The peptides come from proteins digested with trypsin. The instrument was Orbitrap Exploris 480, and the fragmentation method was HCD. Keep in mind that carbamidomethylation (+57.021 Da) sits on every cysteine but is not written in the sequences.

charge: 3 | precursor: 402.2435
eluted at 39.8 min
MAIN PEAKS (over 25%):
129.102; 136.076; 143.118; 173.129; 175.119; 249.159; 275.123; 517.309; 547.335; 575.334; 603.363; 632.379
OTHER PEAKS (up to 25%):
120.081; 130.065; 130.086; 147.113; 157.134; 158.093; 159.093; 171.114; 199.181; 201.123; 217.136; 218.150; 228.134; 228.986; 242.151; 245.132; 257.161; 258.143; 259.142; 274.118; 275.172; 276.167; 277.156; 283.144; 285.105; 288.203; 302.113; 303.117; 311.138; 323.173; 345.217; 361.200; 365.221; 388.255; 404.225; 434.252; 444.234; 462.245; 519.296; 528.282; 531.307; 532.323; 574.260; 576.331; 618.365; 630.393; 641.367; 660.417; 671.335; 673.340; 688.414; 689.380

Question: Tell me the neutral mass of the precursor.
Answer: With 1.00728 as the proton mass, (m/z − 1.00728) × 3 = 1203.709 Da.

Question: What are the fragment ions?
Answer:
y1 175.119
y2 276.167
y3 404.225
y4 517.309
y5 630.393
b3 361.200
b4 462.245
b5 575.334
b6 688.414
y1-NH3 158.093
y2-NH3 259.142
b4-H2O 444.234
a4 434.252
a5 547.335
a6 660.417
imm F 120.081

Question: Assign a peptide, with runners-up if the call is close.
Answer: RGFTLILQTR
Estimated probability: 0.99

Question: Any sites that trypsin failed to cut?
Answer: 1, on the C-terminal side of R1.

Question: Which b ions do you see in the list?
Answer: b3, b4, b5 and b6.